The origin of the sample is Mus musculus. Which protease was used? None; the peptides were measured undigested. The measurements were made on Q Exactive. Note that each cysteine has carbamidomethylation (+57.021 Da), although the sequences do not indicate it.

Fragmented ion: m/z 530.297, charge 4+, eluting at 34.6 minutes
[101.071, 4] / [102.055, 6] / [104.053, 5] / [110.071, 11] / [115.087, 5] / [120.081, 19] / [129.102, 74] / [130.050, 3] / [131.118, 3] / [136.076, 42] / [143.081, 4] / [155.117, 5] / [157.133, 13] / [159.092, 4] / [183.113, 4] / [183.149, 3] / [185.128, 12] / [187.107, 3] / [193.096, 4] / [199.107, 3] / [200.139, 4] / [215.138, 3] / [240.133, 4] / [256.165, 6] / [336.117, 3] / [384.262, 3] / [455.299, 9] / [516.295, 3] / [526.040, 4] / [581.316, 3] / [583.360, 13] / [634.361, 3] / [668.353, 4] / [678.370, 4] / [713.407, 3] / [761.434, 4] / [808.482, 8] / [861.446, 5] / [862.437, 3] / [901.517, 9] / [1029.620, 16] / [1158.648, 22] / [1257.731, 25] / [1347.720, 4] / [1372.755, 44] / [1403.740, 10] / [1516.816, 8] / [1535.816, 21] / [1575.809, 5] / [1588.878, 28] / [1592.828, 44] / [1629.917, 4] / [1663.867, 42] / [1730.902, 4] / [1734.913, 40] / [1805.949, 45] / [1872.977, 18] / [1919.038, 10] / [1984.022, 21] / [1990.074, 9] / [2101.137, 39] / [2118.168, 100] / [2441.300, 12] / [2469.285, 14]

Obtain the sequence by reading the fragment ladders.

Precursor m/z = 530.297, charge = 4+, neutral mass = 2117.159 Da.

With water plus a proton (19.018) as the starting point, the y ladder from the C-terminus reads:
y? 901.517: +882.499 = a gap of unknown composition
y? 1029.620: +128.103 = K
y? 1158.648: +129.028 = E
y? 1257.731: +99.083 = V
y? 1372.755: +115.024 = D
y? 1535.816: +163.061 = Y
y? 1592.828: +57.012 = G
y? 1663.867: +71.039 = A
y? 1734.913: +71.046 = A
y? 1805.949: +71.036 = A
y? 1919.038: +113.089 = L/I
y? 1990.074: +71.036 = A
Going from the last y ion to the whole peptide (MH+): 128.09 = K

b ions in order from the N-terminus, measured from a proton (1.007):
b2 200.139: +199.132 = tentatively A + K, order unknown
b4 384.262: +184.123 = tentatively A + L/I, order unknown
b5 455.299: +71.037 = A
b? 583.360: +128.061 = tentatively Q, or A + G, order unknown
b? 861.446: +278.086 = tentatively D + Y, or M + M(+15.99), order unknown

What the steps support is KALAAAGYDVEK[882.499 Da]; they leave the rest open. Leu and Ile weigh the same, so both are written L.

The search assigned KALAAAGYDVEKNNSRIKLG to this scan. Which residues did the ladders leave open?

882.499: NNSRIKLG, 882.504 by calculation
Calculated mass 2117.159 Da; observed 2117.159 Da.

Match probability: 0.99
Peak annotations: imm(E) (102.06); AA-CO internal (115.09); imm(Y) (136.08); AA internal (143.08); AL-CO internal (157.13); b2-NH3 (183.11); AL internal (185.13); b2 (200.14); ALA internal (256.17); GYD internal (336.12); b4 (384.26); b5 (455.30); p-NH3++++ (526.04); b7 (583.36); y12-NH3++ (678.37); b9 (861.45); y8 (901.52); y9 (1029.62); y10 (1158.65); y11 (1257.73); y12 (1372.76); y13 (1535.82); y14-NH3 (1575.81); y14 (1592.83); y15 (1663.87); y16 (1734.91); y17 (1805.95); y18 (1919.04); y19 (1990.07); p (2118.17)